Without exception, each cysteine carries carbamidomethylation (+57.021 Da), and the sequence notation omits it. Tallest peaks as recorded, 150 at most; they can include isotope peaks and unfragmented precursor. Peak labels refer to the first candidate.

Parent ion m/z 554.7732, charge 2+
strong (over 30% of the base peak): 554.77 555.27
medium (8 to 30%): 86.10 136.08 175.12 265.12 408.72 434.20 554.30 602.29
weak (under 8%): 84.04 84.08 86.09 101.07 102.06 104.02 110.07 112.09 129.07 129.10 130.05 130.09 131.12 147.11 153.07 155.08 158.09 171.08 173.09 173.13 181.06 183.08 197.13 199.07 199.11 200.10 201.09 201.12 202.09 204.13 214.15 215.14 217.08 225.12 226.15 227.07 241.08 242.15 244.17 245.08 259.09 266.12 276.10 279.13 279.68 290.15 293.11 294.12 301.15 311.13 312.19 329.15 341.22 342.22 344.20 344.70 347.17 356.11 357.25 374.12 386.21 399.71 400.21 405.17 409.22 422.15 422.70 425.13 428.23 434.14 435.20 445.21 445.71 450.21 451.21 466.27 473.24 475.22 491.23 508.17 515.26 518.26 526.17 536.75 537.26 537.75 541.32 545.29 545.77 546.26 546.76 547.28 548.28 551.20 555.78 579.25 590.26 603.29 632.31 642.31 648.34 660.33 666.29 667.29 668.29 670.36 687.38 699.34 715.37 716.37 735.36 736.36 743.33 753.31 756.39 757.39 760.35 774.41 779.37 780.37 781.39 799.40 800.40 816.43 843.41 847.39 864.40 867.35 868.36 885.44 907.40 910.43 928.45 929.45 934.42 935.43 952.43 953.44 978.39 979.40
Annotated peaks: y1+ at 175.12, y4++ at 279.68, y5+ at 687.38, y5++ at 344.20, y6+ at 816.43, y6++ at 408.72, y7++ at 473.24, b2+ at 293.11, b3+ at 422.15, b4+ at 551.20, b7+ at 934.42, y1-NH3+ at 158.09, y3-NH3+ at 428.23, y4-NH3+ at 541.32, y5-NH3+ at 670.36, y6-NH3+ at 799.40, y6-H2O++ at 399.71, y6-NH3++ at 400.21, y7-NH3+ at 928.45, a2+ at 265.12, prec-NH3++ at 546.26, prec++ at 554.77, imm E-H2O at 84.04, imm L/I at 86.10, imm E at 102.06, imm R-NH3 at 112.09, imm Y at 136.08, a2+ iso1 at 266.12, y5++ iso1 at 344.70, y6++ iso1 at 409.22, prec-NH3++ iso1 at 546.76, prec++ iso1 at 555.27, prec++ iso2 at 555.78, y6-NH3+ iso1 at 800.40, y7-NH3+ iso1 at 929.45, b7+ iso1 at 935.43
Matches: {"YEEEINRR": "98%"}
Mods: none
Formula: C46H73N15O17
Residues the ladder does not order: I5-R7
Likely also present: EDESTISGDR, 2+, precursor 554.74. Ions: b2+ at 245.08, y2+ at 290.15, y3+ at 347.17, b3+ at 374.12, y4+ at 434.20, y5+ at 547.28, y7+ at 735.36, y8+ at 864.40

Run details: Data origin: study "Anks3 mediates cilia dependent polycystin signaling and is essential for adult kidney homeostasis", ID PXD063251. Organism(s): Mus musculus. Conditions of this sample: strain: Pkd1 flox/flox; Pax8rtTA; TetOCre; material: primary kidney cell culture; extract: anti-Anks3 immunoprecipitate, 75 kDa gel band. Digestion of the proteins employed trypsin. Instrument used: Q Exactive Plus.